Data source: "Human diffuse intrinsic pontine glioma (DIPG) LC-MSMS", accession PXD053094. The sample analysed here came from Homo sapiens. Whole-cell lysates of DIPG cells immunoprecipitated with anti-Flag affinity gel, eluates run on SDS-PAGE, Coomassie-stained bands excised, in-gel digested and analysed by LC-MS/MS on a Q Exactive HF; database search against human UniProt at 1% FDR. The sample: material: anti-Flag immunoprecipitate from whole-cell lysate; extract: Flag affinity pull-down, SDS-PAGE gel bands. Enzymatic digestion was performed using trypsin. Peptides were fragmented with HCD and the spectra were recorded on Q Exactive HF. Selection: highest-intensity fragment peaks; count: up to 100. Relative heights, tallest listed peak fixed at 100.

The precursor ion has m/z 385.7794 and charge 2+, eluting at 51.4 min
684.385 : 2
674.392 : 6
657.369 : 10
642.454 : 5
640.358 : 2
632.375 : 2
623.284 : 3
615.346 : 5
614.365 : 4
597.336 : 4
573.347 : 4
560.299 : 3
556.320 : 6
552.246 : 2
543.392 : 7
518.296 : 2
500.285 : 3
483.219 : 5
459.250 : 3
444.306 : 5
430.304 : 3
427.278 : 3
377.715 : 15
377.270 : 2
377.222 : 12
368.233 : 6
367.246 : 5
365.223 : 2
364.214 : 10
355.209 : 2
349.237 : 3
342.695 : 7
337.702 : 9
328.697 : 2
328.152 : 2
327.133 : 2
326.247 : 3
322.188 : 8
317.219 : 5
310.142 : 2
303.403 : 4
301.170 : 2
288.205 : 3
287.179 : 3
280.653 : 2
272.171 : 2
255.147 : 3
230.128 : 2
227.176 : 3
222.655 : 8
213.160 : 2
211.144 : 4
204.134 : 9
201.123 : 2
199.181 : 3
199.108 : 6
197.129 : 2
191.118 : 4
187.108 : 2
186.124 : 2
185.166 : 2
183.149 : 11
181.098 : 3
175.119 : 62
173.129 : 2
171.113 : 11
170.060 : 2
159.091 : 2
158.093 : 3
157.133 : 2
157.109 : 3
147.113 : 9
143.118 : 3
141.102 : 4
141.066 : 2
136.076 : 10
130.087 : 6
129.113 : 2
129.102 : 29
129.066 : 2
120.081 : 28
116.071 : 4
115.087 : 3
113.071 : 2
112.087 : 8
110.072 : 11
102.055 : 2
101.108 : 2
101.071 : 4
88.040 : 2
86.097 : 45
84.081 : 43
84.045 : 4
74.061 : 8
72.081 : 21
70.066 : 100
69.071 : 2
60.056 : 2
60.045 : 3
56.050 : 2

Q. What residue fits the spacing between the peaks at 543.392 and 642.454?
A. The gap comes to 99.062. The residue that fits is valine (V), residue mass 99.068.

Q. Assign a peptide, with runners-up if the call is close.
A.
1. KVLLIGK | 99%

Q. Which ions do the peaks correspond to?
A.
| m/z | ion |
|---|---|
| 86.097 | immonium L/I |
| 84.081 | immonium K-NH3 |
| 129.102 | y1-H2O |
| 72.081 | immonium V |
| 204.134 | y2 |
| 147.113 | y1 |
| 543.392 | y5 |
| 130.087 | y1-NH3 |
| 642.454 | y6 |
| 317.219 | y3 |
| 211.144 | b2-NH3 |
| 430.304 | y4 |
| 377.270 | precursor-NH3(2+) |
| 187.108 | y2-NH3 |
| 186.124 | y2-H2O |
| 101.108 | a1 |